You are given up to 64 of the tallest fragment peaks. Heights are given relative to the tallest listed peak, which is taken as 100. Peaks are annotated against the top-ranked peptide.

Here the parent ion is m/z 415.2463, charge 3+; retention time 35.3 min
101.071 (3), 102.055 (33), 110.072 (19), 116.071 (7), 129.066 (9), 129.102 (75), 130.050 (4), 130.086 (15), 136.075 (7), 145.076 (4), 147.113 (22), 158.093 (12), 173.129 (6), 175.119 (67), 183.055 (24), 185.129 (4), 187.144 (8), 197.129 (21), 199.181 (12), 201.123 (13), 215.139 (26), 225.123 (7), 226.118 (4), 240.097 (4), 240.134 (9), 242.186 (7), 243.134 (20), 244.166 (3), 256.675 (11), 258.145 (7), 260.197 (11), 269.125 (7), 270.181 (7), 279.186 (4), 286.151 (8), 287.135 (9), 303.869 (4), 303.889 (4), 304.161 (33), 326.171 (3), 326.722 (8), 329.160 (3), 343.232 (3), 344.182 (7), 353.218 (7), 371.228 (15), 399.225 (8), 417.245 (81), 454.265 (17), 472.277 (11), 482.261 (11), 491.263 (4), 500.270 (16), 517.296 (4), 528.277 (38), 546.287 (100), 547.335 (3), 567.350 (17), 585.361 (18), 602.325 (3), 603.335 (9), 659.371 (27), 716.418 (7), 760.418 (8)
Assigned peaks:
- 546.287: y4
- 417.245: y3
- 175.119: y1
- 528.277: y4-H2O
- 304.161: y2
- 102.055: immonium E
- 659.371: y5
- 215.139: LT internal
- 197.129: LT-H2O internal
- 243.134: EL internal
- 585.361: b5
- 567.350: b5-H2O
- 371.228: b3
- 158.093: y1-NH3
- 472.277: KELT internal
- 287.135: y2-NH3
- 240.134: KE-H2O internal
- 187.144: LT-CO internal
- 760.418: y6
- 286.151: y2-H2O
- 344.182: ELT internal
- 225.123: EL-H2O internal
- 242.186: b2
- 258.145: KE internal
- 353.218: b3-H2O
- 326.171: ELT-H2O internal
- 343.232: a3
Peptide call: IKELTLEIER - confident
Modified residues: none
Mass error: -1.0 ppm
Matched intensity: 61%
Bonds covered: 8 of 9
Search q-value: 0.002
Observed mass: 1242.717 Da
Order not shown by the fragments: I1-K2

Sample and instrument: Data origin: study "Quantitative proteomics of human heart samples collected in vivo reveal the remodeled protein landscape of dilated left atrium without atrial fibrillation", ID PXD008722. Sampled organism(s): Homo sapiens. The sample: material: right atrium biopsy; clinical group: mitral valve regurgitation; fraction: 10. The digest was prepared with trypsin. Instrument: Q Exactive (fragmentation by HCD).